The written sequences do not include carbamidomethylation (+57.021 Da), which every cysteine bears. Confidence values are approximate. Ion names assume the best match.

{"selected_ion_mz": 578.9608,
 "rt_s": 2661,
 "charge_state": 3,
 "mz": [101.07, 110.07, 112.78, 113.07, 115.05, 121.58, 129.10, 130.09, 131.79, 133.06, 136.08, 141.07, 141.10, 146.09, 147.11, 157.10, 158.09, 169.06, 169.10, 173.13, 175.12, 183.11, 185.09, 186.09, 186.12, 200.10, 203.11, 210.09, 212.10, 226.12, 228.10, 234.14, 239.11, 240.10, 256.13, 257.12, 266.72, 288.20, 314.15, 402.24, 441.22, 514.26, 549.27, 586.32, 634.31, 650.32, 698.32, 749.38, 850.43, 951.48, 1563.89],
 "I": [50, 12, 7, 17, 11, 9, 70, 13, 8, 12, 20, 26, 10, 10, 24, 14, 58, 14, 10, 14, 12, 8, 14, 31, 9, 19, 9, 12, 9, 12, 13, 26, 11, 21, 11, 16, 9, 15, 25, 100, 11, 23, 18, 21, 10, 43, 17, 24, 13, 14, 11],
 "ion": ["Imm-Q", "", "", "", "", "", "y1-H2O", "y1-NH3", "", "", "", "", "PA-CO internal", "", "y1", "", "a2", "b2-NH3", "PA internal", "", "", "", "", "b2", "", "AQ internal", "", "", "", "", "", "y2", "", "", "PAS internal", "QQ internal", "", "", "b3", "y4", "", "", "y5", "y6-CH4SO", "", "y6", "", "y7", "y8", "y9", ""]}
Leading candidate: NAQQVDKTTVTM(ox)PASK
Conf.: confident
Competing matches: none
Monoisotopic mass: 1733.8618 Da
Mass error: -0.7 ppm
Share of listed intensity explained: 61%
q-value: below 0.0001
Organism: Bordetella bronchiseptica
Order not shown by the fragments: N1-A2, Q4-K7, P13-A14

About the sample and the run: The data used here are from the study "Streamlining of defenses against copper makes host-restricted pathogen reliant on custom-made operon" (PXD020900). Origin (species): Bordetella bronchiseptica. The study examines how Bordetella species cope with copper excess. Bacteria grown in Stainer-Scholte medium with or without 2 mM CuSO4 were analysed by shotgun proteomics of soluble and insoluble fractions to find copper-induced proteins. French press lysis; ultracentrifugation into soluble and insoluble fractions; short SDS-PAGE stacking, one gel slice per sample, in-gel trypsin digestion; nanoLC C18 500 mm, 170 min gradient; Q Exactive HCD top-15 DDA. The sample: material: cells; medium: Stainer-Scholte medium. For digestion, trypsin was used. For these measurements the instrument was Q Exactive.